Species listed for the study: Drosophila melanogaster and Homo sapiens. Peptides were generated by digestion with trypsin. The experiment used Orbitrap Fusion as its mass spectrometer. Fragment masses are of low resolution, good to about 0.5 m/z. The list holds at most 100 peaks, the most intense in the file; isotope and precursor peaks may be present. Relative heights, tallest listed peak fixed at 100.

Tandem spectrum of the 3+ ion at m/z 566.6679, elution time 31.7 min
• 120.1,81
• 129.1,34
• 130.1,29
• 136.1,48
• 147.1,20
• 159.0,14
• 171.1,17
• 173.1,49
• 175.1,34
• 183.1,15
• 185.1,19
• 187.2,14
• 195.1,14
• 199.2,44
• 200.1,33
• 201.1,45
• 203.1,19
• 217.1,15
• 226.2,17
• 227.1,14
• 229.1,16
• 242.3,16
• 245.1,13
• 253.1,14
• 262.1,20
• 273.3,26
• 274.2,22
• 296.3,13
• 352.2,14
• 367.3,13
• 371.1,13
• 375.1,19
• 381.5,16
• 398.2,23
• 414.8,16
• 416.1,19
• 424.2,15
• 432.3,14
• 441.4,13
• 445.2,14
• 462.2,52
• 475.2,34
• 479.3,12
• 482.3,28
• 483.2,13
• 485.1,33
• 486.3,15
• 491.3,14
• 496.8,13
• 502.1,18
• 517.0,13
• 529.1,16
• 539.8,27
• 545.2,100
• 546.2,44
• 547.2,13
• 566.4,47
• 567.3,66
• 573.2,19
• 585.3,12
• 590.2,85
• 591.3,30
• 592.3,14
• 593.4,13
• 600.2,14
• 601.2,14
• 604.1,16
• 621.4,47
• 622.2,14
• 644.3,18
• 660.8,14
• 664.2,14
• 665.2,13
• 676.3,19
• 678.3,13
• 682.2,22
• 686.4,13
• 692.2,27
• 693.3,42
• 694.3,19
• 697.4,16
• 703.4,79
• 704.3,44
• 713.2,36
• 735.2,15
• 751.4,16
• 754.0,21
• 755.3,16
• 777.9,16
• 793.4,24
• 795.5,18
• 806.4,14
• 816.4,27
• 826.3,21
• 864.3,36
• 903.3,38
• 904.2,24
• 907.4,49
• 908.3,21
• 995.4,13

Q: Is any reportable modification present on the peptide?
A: No modification to report.

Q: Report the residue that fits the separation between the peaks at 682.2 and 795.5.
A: The gap equals 113.3 and corresponds to leucine or isoleucine (L/I), which has a residue mass of 113.1.

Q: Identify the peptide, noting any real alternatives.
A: NKQPTLLSIIQSLSR (almost certain)

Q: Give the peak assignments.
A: 175.1 = y1+ +R | 262.1 = y2+ +S | 375.1 = y3+ +L | 462.2 = y4+ +S | 590.2 = y5+ +Q | 703.4 = y6+ +I | 816.4 = y7+ +I | 903.3 = y8+ +S | 371.1 = b3+ +NKQ | 682.2 = b6+ +PTL | 795.5 = b7+ +L | 398.2 = b7++ | 995.4 = b9+ +SI | 664.2 = b6-H2O+ or y12++ | 591.3 = y5+ isotope | 704.3 = y6+ isotope | 904.2 = y8+ isotope

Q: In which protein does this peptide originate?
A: Mediator of RNA polymerase II transcription subunit 13 (skd, Q7KTX8, Drosophila melanogaster), residues 1601 to 1615.

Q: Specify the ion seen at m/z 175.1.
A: m/z 175.1 = y1+; the last residue (R), charge 1+.

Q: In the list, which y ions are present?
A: y1, y2, y3, y4, y5, y6, y7 and y8.